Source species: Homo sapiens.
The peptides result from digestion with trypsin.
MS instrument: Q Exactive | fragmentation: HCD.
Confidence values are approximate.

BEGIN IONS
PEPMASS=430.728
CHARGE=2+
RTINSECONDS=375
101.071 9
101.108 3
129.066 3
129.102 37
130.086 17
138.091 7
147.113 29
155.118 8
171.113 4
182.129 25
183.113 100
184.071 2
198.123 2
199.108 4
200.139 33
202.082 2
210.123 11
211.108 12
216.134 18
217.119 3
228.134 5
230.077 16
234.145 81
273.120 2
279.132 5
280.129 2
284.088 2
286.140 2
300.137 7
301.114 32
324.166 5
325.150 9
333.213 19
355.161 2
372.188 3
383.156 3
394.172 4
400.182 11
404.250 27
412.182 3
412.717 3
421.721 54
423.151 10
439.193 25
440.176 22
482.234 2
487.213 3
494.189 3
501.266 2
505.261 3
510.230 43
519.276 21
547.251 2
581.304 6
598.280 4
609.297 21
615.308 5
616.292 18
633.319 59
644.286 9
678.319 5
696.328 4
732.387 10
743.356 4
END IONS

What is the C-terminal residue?
That is lysine (K).

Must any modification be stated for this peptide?
No, nothing to report.

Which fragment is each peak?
{"y1": 147.113, "y2": 234.145, "y3": 333.213, "y4": 404.250, "y5": 519.276, "y6": 633.319, "y7": 732.387, "b2": 228.134, "y1-H2O": 129.102, "y1-NH3": 130.086, "y2-H2O": 216.134, "y2-NH3": 217.119, "y5-H2O": 501.266, "y6-H2O": 615.308, "y6-NH3": 616.292, "b2-H2O": 210.123, "b2-NH3": 211.108, "b3-H2O": 324.166, "b3-NH3": 325.150, "b4-H2O": 439.193, "b4-NH3": 440.176, "b5-H2O": 510.230, "b6-H2O": 609.297, "b7-H2O": 696.328, "a1": 101.071, "a2": 200.139, "precursor-H2O²⁺": 421.721, "internal AV": 171.113, "internal ND-CO": 202.082, "internal ND": 230.077, "internal DAV": 286.140, "internal NDA": 301.114, "internal VNDA": 400.182, "imm(K)": 101.108}

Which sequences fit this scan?
QVNDAVSK
P(correct): 0.99

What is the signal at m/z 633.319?
That peak, m/z 633.319, is y6: the last 6 residues (NDAVSK), charge 1+.

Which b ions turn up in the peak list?
b2.